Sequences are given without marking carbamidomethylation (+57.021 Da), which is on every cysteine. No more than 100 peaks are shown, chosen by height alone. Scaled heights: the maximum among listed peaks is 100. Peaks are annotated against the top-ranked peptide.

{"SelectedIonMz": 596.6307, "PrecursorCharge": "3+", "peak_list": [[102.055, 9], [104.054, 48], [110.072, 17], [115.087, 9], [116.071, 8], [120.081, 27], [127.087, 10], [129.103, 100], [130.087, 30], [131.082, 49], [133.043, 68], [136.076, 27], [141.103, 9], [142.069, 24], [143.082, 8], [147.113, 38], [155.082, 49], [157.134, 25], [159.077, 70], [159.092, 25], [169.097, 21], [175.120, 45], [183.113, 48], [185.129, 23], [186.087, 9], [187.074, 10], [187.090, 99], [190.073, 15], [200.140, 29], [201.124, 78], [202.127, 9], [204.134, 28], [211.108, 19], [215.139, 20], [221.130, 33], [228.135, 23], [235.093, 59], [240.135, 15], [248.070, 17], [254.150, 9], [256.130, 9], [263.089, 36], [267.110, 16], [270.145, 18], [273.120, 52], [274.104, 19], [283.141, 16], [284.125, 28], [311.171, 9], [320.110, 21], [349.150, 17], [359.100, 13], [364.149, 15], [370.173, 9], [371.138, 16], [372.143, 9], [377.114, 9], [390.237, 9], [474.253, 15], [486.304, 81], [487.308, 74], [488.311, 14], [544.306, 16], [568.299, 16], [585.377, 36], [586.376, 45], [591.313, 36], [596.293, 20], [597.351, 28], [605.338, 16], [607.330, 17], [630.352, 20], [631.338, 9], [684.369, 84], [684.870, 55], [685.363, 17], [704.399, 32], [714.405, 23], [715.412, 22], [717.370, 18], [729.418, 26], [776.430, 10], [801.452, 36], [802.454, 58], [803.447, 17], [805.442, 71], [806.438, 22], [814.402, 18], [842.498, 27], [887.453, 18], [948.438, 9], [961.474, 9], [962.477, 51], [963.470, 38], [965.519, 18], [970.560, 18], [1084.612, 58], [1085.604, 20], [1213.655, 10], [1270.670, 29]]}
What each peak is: y1 147.11; y4 474.25; y5 630.35; y6 729.42; y7 842.50; y9 970.56; y11 1084.61; y12 1213.66; y12(2+) 607.33; y13 1270.67; y14(2+) 684.37; b2 263.09; b3 320.11; y1-H2O 129.10; y1-NH3 130.09; a2 235.09; int GGA 186.09; int GTP 256.13; int PGE 284.13; Imm-E 102.06; Imm-M 104.05; y14(2+) 13C 684.87
Leading candidate: MMGTPGEGGGAIVRPTEK - near certain, 99%
Formula: C74H126N22O25S2 | Error: -0.2 ppm | Share of listed intensity explained: 26% | Bond coverage: 12 of 17 | Protein match: Ubiquitin carboxyl-terminal hydrolase (NCU01919, Q7SH87) | Protein positions: 71-88 | Neutral mass: 1786.870 Da | Peptide ends: one end was not made by the enzyme

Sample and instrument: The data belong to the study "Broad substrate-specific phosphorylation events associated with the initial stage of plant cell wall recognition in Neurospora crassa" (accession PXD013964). Organism: Neurospora crassa. Conditions of this sample: strain: FGSC 2489; genotype: wild type; medium: Vogel's salts, pre-grown on 2% sucrose; treatment: cellobiose; dose: 0.5%; time: 2 minute. The enzyme used for digestion was trypsin. The instrument in this experiment was Q Exactive.